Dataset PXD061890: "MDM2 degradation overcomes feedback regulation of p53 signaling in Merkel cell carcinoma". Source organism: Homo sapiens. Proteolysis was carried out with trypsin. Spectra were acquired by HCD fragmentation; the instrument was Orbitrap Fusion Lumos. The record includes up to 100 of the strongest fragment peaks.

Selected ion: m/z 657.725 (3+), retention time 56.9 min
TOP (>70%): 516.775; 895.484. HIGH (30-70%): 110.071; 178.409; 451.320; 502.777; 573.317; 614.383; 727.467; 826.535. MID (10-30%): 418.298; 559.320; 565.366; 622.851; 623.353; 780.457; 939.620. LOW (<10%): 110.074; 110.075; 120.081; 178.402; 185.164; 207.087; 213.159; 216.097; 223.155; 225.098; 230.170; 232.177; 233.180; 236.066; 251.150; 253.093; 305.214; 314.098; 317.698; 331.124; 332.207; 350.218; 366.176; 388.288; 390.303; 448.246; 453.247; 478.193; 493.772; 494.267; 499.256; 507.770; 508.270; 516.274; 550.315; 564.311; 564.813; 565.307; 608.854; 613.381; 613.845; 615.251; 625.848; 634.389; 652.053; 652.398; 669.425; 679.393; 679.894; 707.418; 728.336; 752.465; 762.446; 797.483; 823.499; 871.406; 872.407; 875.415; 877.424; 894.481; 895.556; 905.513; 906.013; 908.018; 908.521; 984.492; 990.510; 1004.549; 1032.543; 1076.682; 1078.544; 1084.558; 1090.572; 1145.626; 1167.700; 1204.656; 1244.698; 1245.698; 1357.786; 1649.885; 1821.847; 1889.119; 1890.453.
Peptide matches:
* (tmtpro)-LFSQDHLVIYK(tmtpro) (99%)
Molecular formula: C81[13C]14H149N17[15N]4O23 | Share of listed intensity explained: 74% | Cleavages seen: 10 of 10 | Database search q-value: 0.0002 | Protein match: ADP-ribose pyrophosphatase, mitochondrial (NUDT9, Q9BW91) | Protein positions: 256-266 | Neutral mass: 1970.153 Da | Order taken from the database: none
Annotation:
immonium H	110.071
immonium F	120.081
int. LV-28	185.164
int. LV	213.159
int. SQ	216.097
int. HL-28	223.155
int. DH-28	225.098
int. HL	251.150
int. DH	253.093
intact tag	305.214
int. SQD	331.124
int. HLV	350.218
int. DHL	366.176
a1	390.303
b1	418.298
y1	451.320
int. FSQD	478.193
b6-18^2+	507.770
b6-18^2+ 13C	508.270
b6^2+	516.775
b7-18^2+	564.311
b7-18^2+ 13C	564.813
b2	565.366
b7^2+	573.317
b8-18^2+	613.845
y2	614.383
b8^2+	622.851
b8^2+ 13C	623.353
b3-18	634.389
precursor-17^3+	652.053
b3	652.398
b9^2+	679.393
y3	727.467
a4	752.465
b4-18	762.446
b4	780.457
y4	826.535
b5	895.484
y5	939.620
a6	1004.549
b6	1032.543
y6	1076.682
b7	1145.626
b8	1244.698
b8 13C	1245.698
b9	1357.786